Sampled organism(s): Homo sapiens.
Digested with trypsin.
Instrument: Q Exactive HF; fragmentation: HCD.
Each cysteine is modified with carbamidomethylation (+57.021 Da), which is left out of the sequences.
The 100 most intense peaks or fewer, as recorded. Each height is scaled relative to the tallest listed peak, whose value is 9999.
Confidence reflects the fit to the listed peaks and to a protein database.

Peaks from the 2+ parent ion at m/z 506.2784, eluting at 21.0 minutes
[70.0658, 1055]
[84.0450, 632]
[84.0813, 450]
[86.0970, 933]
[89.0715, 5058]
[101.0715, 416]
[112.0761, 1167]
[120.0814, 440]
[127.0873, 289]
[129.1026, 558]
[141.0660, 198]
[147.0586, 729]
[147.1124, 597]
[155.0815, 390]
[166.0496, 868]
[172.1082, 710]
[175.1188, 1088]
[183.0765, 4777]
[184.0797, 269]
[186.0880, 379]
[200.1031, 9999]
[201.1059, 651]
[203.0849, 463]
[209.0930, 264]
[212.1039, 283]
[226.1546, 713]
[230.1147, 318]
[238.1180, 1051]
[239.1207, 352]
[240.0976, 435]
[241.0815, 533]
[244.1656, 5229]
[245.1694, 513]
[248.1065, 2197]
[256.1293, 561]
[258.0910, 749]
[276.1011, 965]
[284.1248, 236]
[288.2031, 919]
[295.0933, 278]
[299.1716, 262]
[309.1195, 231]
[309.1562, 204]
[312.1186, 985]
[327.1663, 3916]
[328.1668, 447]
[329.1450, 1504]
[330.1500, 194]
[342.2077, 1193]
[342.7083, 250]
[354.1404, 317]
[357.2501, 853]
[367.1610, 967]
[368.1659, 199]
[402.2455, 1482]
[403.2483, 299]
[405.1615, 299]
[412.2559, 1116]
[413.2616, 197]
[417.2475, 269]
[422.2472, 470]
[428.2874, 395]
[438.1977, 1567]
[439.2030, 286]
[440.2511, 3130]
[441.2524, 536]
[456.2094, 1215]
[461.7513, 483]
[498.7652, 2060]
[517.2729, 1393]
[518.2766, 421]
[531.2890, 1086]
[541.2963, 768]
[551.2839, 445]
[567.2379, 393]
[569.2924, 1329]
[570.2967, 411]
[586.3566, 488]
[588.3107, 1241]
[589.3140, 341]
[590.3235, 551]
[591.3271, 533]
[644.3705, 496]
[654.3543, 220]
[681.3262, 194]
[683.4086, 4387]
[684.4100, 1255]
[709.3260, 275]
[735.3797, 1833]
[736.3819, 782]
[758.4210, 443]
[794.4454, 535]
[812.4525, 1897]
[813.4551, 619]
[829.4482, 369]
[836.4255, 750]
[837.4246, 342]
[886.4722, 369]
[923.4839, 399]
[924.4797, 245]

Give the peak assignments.
y1 +K 147.1124 | y2 +P 244.1656 | y3 +I 357.2501 | y4 +A 428.2874 | y6 +SA 586.3566 | y7 +P 683.4086 | y7++ 342.2077 | y8 +E 812.4525 | b2 +AQ 200.1031 | b3 +E 329.1450 | y1-H2O 129.1026 | y2-H2O 226.1546 | y8-H2O 794.4454 | y9-NH3 923.4839 | y9-H2O++ 461.7513 | b2-NH3 183.0765 | b3-NH3 312.1186 | b6-NH3 567.2379 | a2 172.1082 | SAA-H2O internal 212.1039 | SAA internal 230.1147 | PSA-H2O internal 238.1180 | PSA internal 256.1293 | PSAA internal 327.1663 | PSAAI internal 440.2511 | immonium P 70.0658 | immonium E-H2O 84.0450 | immonium K-NH3 84.0813 | immonium L/I 86.0970 | immonium Q 101.0715 | b2-NH3 isotope 184.0797 | b2 isotope 201.1059 | PSA-H2O internal isotope 239.1207 | y2 isotope 245.1694 | PSAA internal isotope 328.1668 | b3 isotope 330.1500 | y7++ isotope 342.7083 | PSAAI internal isotope 441.2524 | y7 isotope 684.4100 | y8 isotope 813.4551 | y9-NH3 isotope 924.4797

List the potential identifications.
AQEPSAAIPK
Probability: 99%
Could also be: none